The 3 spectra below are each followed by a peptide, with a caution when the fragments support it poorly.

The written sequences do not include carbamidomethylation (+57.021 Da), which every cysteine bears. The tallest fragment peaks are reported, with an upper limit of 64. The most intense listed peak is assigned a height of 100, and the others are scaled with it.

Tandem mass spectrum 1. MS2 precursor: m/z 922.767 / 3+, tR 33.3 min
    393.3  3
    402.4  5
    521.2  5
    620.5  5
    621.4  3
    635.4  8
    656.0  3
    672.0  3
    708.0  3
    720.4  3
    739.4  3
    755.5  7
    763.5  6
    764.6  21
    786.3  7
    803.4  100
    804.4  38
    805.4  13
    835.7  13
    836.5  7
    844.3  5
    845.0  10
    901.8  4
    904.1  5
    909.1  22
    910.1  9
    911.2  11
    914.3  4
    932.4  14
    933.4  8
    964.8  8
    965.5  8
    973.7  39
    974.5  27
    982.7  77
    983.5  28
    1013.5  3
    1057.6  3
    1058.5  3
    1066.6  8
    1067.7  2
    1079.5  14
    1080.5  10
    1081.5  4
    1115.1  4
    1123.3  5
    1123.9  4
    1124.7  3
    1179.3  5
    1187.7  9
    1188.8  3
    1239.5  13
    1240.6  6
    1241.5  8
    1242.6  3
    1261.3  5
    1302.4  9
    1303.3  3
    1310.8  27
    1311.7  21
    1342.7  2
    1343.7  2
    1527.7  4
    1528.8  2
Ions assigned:
  393.3 y3 +M(ox)VK
  521.2 y4 +Q
  635.4 y5 +N
  803.4 y7 +PA
  402.4 y7 2+
  932.4 y8 +E
  1079.5 y9 +F
  1239.5 y10 +C
  656.0 y11 2+ +A
  763.5 y13 2+ +TN
  1013.5 b9
  1241.5 b11 +DI
  1342.7 b12 +T
  672.0 b12 2+
  1527.7 b14 +NA
  764.6 b14 2+
  844.3 b15 2+ +C
  982.7 b17 2+ +FE
  1066.6 b19 2+ +PA
  1187.7 b21 2+ +NQ
  1310.8 b23 2+ +M(ox)V
  1124.7 y20-H2O 2+
  909.1 b16-H2O 2+
  973.7 b17-H2O 2+
  1057.6 b19-H2O 2+
  804.4 y7 iso1
  933.4 y8 iso1
  1080.5 y9 iso1
  1240.6 y10 iso1
  1242.6 b11 iso1
  1343.7 b12 iso1
  1528.8 b14 iso1
Peptide call: AYHEQLTVADITNACFEPANQM(ox)VK
Confidence: 0.75
Runners-up: AYHEQLSVAEITNACFEPANQM(ox)VK, probability 0.20
The fragments do not clearly separate these candidates.
Precursor neutral mass: 2765.279 Da

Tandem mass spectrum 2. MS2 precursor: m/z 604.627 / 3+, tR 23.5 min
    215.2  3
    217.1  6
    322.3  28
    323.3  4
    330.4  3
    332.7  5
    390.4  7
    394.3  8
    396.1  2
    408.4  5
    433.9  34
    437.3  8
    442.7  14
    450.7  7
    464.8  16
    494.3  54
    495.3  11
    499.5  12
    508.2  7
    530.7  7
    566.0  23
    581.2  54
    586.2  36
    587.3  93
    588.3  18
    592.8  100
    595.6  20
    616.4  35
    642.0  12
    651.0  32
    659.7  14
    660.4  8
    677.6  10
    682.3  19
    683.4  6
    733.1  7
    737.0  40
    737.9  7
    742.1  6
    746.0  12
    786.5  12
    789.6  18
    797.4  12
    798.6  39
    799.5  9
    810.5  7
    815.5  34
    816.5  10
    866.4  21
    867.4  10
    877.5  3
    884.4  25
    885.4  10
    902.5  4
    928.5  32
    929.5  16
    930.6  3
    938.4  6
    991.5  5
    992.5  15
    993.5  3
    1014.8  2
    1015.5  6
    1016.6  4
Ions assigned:
  322.3 y2 +FR
  437.3 y3 +D
  494.3 y4 +G
  581.2 y5 +S
  682.3 y6 +T
  797.4 y7 +D
  884.4 y8 +S
  442.7 y8 2+
  928.5 b8
  464.8 b8 2+
  1015.5 b9 +S
  508.2 b9 2+
  566.0 b10 2+ +D
  616.4 b11 2+ +T
  659.7 b12 2+ +S
  746.0 b14 2+ +GD
  866.4 y8-H2O
  433.9 y8-H2O 2+
  499.5 b9-H2O 2+
  651.0 b12-H2O 2+
  737.0 b14-H2O 2+
  810.5 b15-H2O 2+
  495.3 y4 iso1
  683.4 y6 iso1
  867.4 y8-H2O iso1
  885.4 y8 iso1
  929.5 b8 iso1
  1016.6 b9 iso1
Peptide call: TELEKDIVSDTSGDFR
Confidence: 0.90
Theoretical neutral mass: 1810.8585 Da
Source protein: Annexin A2-A (anxa2-a, P27006)
Precursor neutral mass: 1810.859 Da

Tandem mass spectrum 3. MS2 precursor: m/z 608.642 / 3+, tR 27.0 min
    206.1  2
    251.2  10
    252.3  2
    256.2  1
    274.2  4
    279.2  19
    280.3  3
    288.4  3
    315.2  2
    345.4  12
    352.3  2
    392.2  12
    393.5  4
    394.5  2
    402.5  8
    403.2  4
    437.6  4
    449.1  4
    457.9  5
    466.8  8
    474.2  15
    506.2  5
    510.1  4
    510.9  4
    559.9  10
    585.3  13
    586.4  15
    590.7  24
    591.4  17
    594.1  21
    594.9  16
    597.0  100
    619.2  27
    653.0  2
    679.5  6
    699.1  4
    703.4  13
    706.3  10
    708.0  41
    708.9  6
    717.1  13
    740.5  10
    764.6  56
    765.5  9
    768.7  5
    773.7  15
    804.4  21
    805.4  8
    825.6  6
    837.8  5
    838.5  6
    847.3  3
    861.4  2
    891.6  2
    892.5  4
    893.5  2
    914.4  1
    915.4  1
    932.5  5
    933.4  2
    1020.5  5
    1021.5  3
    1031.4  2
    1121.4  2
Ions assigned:
  345.4 y3 +GLR
  474.2 y4 +E
  703.4 y6 +TQ
  352.3 y6 2+
  804.4 y7 +T
  932.5 y8 +Q
  466.8 y8 2+
  559.9 y9 2+ +W
  717.1 y13 2+
  773.7 y14 2+ +I
  279.2 b2 +MF
  392.2 b3 +I
  449.1 b4 +G
  506.2 b5 +G
  619.2 b6 +L
  706.3 b7 +S
  892.5 b8 +W
  1020.5 b9 +Q
  1121.4 b10 +T
  740.5 b13 2+ +TQE
  825.6 b15 2+ +GL
  585.3 y5-NH3
  457.9 y8-H2O 2+
  679.5 y12-H2O 2+
  708.0 y13-H2O 2+
  764.6 y14-H2O 2+
  251.2 a2
  591.4 a6
  805.4 y7 iso1
  893.5 b8 iso1
  933.4 y8 iso1
  1021.5 b9 iso1
Peptide call: MFIGGLSWQTTQEGLR
Confidence: 0.99
Theoretical neutral mass: 1822.9036 Da
Precursor neutral mass: 1822.904 Da

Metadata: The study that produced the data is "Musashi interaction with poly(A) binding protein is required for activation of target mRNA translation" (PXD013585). The sample was sourced from Xenopus laevis. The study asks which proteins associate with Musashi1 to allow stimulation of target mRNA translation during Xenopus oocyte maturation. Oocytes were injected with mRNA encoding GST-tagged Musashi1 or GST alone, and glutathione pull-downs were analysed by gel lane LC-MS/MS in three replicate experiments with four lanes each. enzyme=trypsin. The mass spectrometer used for acquisition was LTQ Orbitrap Velos. Fragments were measured at unit resolution, so match them within 0.5 m/z.